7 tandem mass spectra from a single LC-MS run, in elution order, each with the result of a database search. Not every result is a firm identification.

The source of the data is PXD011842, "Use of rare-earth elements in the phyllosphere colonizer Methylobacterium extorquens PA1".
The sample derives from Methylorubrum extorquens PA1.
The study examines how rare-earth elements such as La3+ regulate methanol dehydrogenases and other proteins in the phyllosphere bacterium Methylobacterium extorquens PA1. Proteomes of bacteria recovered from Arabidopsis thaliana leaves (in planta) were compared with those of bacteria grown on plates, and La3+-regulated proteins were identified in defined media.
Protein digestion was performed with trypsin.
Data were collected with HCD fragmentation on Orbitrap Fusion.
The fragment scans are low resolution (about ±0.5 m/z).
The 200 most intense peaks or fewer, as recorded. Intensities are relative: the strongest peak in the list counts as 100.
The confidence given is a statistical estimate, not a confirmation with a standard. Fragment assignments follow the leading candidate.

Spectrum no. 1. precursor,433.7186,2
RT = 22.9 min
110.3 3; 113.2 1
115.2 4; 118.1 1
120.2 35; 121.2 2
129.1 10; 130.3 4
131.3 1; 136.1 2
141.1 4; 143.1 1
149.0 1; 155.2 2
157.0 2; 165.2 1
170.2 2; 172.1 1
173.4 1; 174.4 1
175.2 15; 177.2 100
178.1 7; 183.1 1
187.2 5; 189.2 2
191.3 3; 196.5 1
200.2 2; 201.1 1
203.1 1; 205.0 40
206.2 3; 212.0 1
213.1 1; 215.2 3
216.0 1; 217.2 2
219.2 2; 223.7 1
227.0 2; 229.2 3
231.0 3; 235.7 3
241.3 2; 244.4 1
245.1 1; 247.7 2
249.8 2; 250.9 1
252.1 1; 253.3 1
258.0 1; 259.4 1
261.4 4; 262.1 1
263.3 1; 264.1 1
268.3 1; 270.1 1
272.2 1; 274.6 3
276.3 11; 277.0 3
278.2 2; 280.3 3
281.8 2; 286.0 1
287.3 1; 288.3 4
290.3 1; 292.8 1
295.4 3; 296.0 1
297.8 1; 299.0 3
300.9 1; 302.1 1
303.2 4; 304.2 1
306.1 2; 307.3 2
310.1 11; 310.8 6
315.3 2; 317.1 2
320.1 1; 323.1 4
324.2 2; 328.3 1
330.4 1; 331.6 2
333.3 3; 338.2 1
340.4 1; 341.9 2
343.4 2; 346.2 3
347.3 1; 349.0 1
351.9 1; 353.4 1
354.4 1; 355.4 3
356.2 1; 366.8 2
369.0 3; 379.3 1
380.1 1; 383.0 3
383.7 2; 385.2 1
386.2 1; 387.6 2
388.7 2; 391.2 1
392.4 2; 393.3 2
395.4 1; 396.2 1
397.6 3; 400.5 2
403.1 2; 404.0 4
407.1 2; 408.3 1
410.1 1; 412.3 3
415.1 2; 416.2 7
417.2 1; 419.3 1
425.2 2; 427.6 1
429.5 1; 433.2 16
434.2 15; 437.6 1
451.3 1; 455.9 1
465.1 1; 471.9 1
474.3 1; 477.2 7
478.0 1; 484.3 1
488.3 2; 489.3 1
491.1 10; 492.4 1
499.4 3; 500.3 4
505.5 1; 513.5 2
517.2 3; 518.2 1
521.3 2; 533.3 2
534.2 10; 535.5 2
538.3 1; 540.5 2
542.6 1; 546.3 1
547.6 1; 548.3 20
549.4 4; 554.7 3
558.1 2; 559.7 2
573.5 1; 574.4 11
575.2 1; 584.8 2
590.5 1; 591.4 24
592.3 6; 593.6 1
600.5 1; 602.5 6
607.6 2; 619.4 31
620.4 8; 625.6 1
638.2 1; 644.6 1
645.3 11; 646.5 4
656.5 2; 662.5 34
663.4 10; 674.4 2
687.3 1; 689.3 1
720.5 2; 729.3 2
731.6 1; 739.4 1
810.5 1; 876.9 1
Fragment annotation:
  175.2 y1
  346.2 y2
  477.2 y3
  534.2 y4
  591.4 y5
  662.5 y6
  205.0 b2
  276.3 b3
  333.3 b4
  574.4 y5-NH3
  645.3 y6-NH3
  187.2 b2-H2O
  674.4 b7-H2O
  177.2 a2
  120.2 imm F
  478.0 y3 13C
  575.2 y5-NH3 13C
  592.3 y5 13C
  646.5 y6-NH3 13C
  663.4 y6 13C
Interpretation: GFAGGMK(+43.01)R
Certainty: 85%
Runners-up: none found
Chemical formula: C36H59N13O10S; Order not shown by the fragments: G1-F2

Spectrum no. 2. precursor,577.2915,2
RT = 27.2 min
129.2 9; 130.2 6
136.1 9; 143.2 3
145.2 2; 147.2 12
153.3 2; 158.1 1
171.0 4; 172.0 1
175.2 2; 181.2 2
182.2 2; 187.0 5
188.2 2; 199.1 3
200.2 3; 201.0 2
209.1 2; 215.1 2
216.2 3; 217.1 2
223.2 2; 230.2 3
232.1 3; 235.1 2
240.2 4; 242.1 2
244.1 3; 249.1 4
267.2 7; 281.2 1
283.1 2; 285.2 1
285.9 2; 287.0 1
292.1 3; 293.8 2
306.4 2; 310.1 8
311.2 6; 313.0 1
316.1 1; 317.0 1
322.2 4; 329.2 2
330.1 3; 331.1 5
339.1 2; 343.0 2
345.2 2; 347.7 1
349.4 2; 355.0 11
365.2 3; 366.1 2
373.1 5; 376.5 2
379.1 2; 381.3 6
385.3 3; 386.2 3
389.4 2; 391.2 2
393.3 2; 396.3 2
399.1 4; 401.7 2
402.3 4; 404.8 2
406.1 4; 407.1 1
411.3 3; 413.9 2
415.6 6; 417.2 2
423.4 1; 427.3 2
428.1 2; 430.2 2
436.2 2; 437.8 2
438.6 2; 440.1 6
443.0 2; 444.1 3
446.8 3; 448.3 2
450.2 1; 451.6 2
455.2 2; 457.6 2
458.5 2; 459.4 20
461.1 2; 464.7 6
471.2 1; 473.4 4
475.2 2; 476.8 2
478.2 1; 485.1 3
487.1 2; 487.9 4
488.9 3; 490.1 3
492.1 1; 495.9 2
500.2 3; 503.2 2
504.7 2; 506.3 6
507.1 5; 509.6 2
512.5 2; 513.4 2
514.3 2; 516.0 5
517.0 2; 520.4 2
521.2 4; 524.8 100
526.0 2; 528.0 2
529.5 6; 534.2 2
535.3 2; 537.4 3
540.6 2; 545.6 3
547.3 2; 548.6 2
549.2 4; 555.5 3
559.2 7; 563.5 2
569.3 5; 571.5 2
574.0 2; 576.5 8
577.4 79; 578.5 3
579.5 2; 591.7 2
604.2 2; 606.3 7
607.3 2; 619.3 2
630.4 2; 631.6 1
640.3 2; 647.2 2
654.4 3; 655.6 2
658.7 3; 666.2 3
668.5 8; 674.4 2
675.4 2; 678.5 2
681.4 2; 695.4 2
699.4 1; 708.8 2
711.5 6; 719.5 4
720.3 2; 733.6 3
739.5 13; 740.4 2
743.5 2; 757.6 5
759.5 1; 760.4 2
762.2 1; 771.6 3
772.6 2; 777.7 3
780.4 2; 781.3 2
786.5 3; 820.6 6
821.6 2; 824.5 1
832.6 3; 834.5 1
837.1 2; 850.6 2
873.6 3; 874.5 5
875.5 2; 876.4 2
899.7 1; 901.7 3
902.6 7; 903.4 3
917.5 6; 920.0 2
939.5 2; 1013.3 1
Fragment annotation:
  175.2 y1
  322.2 y2
  393.3 y3
  668.5 y6
  739.5 y7
  129.2 b2
  832.6 b9
  743.5 b8-H2O
  740.4 y7 13C
Interpretation: AGK(+43.01)DAGFAAFR
Certainty: 80%
Runners-up: none found

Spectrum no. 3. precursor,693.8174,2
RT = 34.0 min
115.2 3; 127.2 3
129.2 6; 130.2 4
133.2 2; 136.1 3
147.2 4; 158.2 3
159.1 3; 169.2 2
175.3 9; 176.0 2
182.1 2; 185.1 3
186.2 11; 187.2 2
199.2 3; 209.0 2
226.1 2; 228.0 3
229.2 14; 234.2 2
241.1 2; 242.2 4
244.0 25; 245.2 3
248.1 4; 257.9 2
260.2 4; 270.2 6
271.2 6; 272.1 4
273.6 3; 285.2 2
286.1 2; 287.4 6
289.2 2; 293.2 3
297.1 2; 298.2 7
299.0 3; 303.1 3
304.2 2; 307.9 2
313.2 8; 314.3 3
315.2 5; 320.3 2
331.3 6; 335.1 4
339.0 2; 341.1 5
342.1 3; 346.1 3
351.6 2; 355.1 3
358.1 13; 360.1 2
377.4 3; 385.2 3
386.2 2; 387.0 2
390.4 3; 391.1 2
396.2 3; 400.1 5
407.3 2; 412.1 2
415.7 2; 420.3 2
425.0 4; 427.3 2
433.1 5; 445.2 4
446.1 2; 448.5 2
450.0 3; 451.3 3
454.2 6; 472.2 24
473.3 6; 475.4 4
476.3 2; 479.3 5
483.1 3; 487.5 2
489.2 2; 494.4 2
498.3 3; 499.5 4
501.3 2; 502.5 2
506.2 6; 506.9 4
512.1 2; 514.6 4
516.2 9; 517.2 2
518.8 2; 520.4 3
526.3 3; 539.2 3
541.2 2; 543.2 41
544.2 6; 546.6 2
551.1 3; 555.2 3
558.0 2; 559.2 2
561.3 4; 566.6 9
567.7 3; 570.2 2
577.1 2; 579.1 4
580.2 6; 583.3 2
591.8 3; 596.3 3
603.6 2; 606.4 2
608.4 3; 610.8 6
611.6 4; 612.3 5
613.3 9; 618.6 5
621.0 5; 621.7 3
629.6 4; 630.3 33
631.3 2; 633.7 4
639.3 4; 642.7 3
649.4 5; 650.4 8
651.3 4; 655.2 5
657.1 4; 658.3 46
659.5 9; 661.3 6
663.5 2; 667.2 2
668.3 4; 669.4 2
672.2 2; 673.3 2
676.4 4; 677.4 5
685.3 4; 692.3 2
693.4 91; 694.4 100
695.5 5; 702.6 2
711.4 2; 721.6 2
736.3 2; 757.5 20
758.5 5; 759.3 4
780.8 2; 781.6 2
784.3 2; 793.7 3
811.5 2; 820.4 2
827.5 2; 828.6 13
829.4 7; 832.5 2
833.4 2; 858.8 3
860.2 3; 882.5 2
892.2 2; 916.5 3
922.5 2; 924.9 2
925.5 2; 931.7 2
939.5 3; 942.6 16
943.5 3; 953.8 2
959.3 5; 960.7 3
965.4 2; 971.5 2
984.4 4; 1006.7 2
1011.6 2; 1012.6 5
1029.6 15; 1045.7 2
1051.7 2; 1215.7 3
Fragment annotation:
  175.3 y1
  472.2 y4
  543.2 y5
  658.3 y6
  757.5 y7
  828.6 y8
  942.6 y9
  1029.6 y10
  115.2 b1
  229.2 b2
  358.1 b3
  445.2 b4
  630.3 b6
  1012.6 b10
  1011.6 y10-H2O
  341.1 b3-NH3
  427.3 b4-H2O
  612.3 b6-H2O
  613.3 b6-NH3
  711.4 b7-H2O
  473.3 y4 13C
  544.2 y5 13C
  631.3 b6 13C
  659.5 y6 13C
  758.5 y7 13C
  829.4 y8 13C
  943.5 y9 13C
Interpretation: (+43.01)-ANESNAVDAPAER
Certainty: 85%
Runners-up: none found
Chemical formula: C54H87N19O24; Order not shown by the fragments: A11-E12

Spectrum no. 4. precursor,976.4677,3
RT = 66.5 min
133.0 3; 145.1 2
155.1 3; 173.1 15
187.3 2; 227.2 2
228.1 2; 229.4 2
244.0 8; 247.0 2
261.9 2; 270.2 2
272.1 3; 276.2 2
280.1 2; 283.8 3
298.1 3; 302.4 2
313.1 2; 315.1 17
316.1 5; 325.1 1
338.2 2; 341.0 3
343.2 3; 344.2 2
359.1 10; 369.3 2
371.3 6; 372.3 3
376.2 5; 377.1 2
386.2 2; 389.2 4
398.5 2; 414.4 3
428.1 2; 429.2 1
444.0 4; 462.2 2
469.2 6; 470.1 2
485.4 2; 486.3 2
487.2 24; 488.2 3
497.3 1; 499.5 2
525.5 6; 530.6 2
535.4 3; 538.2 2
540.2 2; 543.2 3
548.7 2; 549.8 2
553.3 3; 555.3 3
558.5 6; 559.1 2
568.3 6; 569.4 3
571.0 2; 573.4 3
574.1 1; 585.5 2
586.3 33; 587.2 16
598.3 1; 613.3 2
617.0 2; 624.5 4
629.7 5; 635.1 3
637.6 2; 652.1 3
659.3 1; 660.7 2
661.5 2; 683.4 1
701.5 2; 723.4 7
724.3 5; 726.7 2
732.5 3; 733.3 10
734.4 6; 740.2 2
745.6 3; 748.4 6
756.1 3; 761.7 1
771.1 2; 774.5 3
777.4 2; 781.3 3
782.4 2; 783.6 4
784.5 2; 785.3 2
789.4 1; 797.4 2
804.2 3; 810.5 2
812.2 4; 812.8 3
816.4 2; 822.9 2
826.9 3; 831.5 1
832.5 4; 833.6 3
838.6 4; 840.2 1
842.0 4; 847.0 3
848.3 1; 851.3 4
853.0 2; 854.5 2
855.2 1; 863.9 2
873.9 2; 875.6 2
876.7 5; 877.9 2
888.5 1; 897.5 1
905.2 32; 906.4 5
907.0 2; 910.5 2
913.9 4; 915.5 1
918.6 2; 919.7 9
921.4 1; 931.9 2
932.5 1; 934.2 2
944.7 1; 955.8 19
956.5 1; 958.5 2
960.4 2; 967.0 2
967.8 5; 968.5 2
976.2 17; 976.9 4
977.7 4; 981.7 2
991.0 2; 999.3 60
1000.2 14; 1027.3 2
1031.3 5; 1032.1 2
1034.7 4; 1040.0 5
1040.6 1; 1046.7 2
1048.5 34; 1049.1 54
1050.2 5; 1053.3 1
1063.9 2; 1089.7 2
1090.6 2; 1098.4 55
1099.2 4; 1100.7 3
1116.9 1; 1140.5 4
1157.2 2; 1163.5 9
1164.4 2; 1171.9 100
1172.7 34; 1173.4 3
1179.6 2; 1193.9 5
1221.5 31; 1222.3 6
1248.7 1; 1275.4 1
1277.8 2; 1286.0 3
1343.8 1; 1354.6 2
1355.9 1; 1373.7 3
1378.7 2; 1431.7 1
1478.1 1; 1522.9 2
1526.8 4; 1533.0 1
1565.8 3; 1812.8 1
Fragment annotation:
  553.3 y5
  723.4 y7
  1565.8 y15
  905.2 y18²⁺
  955.8 y19²⁺
  999.3 y20²⁺
  1048.5 y21²⁺
  1098.4 y22²⁺
  1171.9 y23²⁺
  1221.5 y24²⁺
  173.1 b1
  244.0 b2
  359.1 b3
  487.2 b4
  586.3 b5
  733.3 b6
  832.5 b7
  1163.5 y23-NH3²⁺
  469.2 b4-H2O
  568.3 b5-H2O
  145.1 a1
  488.2 b4 13C
  587.2 b5 13C
  734.4 b6 13C
Interpretation: (+43.01)-EADQVFVVSTGEGARNEGAEDVAGHLAR
Certainty: 80%
Runners-up: none found

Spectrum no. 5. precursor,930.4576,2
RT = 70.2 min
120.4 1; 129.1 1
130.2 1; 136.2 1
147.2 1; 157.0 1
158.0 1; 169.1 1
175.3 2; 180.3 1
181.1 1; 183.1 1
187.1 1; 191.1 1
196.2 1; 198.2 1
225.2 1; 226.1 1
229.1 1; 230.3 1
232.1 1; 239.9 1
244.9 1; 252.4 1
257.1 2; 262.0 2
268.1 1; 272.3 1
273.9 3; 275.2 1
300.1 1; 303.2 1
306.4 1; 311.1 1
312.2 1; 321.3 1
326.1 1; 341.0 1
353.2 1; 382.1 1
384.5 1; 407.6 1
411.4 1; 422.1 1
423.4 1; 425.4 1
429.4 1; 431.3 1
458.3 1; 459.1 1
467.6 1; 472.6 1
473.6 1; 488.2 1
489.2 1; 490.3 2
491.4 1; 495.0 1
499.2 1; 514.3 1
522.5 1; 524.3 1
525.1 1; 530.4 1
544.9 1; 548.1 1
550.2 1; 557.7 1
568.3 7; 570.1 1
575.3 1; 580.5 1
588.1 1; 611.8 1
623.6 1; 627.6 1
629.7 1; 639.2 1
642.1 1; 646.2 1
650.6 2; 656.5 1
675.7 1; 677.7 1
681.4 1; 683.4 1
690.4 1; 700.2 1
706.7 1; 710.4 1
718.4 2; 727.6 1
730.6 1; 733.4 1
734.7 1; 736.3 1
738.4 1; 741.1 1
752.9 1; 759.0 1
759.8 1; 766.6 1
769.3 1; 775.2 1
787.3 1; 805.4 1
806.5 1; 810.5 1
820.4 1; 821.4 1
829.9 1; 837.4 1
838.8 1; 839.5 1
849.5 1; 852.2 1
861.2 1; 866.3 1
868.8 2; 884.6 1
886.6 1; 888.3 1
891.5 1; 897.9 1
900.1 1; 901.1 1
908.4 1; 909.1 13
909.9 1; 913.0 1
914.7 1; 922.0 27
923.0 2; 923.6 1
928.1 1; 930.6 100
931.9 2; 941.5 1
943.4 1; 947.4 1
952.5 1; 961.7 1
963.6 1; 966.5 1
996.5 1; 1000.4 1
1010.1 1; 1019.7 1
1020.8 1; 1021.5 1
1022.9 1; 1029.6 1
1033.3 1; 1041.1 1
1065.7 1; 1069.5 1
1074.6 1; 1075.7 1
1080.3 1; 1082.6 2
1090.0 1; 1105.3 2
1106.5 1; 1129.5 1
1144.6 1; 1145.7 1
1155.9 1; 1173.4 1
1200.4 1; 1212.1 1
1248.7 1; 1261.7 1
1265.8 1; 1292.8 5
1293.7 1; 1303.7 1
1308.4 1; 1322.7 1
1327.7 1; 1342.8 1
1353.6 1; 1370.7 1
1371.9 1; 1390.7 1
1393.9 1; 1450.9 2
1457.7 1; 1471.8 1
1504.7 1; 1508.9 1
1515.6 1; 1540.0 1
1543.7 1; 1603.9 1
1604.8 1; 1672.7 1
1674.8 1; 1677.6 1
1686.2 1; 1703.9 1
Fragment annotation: nothing assigned
Interpretation: not identified

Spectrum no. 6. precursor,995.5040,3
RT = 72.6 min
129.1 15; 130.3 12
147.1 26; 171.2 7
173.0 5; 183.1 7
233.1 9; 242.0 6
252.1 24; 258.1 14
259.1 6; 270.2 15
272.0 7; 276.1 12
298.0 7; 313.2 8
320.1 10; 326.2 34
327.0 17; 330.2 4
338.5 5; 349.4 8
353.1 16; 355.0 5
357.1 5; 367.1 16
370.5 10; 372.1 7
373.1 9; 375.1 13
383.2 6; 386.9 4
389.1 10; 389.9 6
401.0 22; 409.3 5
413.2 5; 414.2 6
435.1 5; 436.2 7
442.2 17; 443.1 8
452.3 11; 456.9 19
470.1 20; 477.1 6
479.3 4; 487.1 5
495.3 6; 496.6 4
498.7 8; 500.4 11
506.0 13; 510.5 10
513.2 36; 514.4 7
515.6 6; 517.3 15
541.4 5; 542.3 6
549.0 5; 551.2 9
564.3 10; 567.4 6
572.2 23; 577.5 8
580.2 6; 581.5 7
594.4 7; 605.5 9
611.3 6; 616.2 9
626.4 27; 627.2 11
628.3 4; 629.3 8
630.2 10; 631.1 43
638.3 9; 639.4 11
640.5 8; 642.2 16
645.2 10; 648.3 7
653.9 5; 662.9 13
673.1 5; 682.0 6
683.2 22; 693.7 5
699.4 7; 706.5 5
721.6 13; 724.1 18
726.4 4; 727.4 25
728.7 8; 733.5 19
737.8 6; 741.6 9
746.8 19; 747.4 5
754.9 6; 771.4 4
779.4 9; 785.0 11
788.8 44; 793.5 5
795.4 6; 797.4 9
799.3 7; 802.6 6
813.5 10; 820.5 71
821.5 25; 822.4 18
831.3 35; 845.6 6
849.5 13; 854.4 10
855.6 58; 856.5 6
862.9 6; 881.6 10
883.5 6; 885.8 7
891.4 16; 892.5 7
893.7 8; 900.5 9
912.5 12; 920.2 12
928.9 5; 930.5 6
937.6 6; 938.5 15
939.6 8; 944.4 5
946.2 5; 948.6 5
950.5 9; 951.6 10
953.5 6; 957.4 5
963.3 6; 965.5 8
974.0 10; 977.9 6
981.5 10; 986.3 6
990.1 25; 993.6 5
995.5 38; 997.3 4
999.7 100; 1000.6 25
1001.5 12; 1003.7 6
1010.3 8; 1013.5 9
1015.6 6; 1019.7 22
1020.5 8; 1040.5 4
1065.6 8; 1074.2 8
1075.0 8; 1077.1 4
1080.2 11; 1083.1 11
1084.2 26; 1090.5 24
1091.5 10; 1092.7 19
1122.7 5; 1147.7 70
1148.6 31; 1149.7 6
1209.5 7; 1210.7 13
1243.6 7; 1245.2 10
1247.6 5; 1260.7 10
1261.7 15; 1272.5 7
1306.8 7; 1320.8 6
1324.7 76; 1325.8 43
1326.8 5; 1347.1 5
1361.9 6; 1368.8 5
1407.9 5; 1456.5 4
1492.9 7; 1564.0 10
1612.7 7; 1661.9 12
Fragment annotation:
  147.1 y1
  276.1 y2
  389.1 y3
  517.3 y4
  733.5 y6
  820.5 y7
  891.4 y8
  1019.7 y9
  510.5 y9²⁺
  1090.5 y10
  1147.7 y11
  1260.7 y12
  631.1 y12²⁺
  1564.0 y15
  831.3 y16²⁺
  1065.6 y21²⁺
  313.2 b2
  442.2 b3
  513.2 b4
  626.4 b5
  727.4 b6
  855.6 b7
  912.5 b8
  456.9 b8²⁺
  999.7 b9
  605.5 b11²⁺
  1324.7 b12
  662.9 b12²⁺
  797.4 b15²⁺
  1083.1 b21²⁺
  129.1 y1-H2O
  258.1 y2-H2O
  495.3 b4-H2O
  981.5 b9-H2O
  1306.8 b12-H2O
  1074.2 b21-H2O²⁺
  500.4 b9²⁺ or y4-NH3
  746.8 y14²⁺ or b14²⁺
  514.4 b4 13C
  627.2 b5 13C
  821.5 y7 13C
  856.5 b7 13C
  892.5 y8 13C
  1000.6 b9 13C
  1020.5 y9 13C
  1091.5 y10 13C
  1148.6 y11 13C
  1325.8 b12 13C
Interpretation: (+57.02)-RVEAITQGSPLDPATMIGAQASSEQLEK
Certainty: 70%
Runners-up: none found

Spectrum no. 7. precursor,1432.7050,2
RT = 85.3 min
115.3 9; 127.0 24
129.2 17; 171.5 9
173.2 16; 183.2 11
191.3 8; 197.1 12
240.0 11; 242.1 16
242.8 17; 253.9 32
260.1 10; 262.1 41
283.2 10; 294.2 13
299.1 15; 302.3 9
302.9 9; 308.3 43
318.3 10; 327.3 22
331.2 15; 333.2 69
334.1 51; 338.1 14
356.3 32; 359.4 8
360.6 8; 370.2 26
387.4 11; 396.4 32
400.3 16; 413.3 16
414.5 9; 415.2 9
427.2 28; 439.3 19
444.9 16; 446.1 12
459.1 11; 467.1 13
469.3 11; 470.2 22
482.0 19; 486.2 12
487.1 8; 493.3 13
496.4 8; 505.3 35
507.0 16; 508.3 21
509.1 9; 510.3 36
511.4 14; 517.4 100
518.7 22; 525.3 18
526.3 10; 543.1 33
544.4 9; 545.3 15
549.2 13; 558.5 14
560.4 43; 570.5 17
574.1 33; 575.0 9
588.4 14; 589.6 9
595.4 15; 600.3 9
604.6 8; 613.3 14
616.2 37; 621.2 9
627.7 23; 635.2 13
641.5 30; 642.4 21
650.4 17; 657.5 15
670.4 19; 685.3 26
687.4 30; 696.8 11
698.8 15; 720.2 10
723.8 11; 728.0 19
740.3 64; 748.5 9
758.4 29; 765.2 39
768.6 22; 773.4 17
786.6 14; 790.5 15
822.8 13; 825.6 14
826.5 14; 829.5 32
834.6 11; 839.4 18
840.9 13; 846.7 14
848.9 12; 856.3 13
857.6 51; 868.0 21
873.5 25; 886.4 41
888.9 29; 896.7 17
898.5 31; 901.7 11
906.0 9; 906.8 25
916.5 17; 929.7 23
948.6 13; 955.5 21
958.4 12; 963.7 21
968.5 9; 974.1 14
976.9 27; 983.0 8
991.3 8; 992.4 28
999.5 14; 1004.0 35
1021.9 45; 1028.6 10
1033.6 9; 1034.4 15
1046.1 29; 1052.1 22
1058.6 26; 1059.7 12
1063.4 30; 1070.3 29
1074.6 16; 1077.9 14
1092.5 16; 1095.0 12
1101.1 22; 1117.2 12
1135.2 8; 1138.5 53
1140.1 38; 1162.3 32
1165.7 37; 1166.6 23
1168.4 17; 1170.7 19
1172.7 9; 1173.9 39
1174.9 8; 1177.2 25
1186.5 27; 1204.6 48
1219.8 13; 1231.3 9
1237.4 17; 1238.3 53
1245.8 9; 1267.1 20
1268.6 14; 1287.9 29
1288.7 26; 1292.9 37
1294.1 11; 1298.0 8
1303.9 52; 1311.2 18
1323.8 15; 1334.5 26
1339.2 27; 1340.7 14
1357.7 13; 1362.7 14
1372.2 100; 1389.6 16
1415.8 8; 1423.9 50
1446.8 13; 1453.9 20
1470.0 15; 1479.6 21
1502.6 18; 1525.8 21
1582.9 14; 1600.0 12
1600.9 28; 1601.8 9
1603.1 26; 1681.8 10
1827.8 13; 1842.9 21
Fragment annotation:
  262.1 y2
  333.2 y3
  446.1 y4
  517.4 y5
  588.4 y6
  948.6 y10
  1173.9 y12
  1287.9 y13
  1600.0 y16
  1004.0 y19²⁺
  242.1 b3
  687.4 b8
  758.4 b9
  857.6 b10
  129.2 y1-H2O
  469.3 b6-H2O
  740.3 b9-H2O
  839.4 b10-H2O
  829.5 a10 or y9-H2O
  1174.9 y12 13C
  1288.7 y13 13C
Interpretation: AAVMGGVTAVFEMPNTNPQTTSAAALADK via the M+1 peak
Certainty: 85%
Runners-up: none found
Chemical formula: C122H199N33O42S2; Order not shown by the fragments: A1-V3, M4-T8, F11-M13, P14-T16, P18-Q19, T20-A23, D28-K29